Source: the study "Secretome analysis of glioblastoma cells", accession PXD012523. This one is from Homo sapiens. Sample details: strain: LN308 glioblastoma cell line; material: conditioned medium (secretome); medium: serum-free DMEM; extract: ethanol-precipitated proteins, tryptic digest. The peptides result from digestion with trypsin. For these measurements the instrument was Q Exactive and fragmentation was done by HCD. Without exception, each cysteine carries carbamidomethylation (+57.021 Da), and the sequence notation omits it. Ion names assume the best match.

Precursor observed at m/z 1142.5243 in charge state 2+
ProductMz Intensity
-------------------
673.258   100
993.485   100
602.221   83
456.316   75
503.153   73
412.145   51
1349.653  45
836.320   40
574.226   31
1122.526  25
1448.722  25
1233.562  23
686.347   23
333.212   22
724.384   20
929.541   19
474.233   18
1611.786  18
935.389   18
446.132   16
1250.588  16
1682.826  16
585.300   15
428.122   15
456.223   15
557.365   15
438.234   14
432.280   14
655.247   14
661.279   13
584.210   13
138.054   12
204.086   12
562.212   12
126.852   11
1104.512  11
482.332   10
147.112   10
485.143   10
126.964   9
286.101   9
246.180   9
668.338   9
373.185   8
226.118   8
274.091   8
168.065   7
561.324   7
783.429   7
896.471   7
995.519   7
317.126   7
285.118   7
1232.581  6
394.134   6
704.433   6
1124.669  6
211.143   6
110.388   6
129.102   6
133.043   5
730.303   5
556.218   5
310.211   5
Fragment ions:
129.102: y1-H2O
133.043: immonium C(cam)
147.112: y1
246.180: y2
286.101: b3
317.126: internal-CGV
333.212: y3
428.122: b4-H2O
432.280: y4
446.132: b4
485.143: b5-H2O
503.153: b5
561.324: y5
562.212: internal-PGDYE
574.226: a6
584.210: b6-H2O
602.221: b6
655.247: b7-H2O
661.279: internal-PGDYEV
673.258: b7
724.384: y6
836.320: b8
935.389: b9
993.485: y9
1104.512: y10-H2O
1122.526: y10
1232.581: y11-H2O
1233.562: y11-NH3
1250.588: y11
1349.653: y12
1448.722: y13
1611.786: y14
1682.826: y15
Sequence: [Delta:H(2)C(2)]-DGSCGVAYVVQEPGDYEVSVK (85%)
Mods: an acetaldehyde adduct on the N-terminus | Theoretical neutral mass: 2283.0365 Da | Error: -1.1 ppm | Intensity explained: 67% | Cleavages seen: 16 of 20 | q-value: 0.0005 | Protein match: Filamin-A (FLNA, P21333) | Protein positions: 2290-2310 | Species: Homo sapiens | Precursor neutral mass: 2283.034 Da | Order taken from the database: D1-S3, P13-D15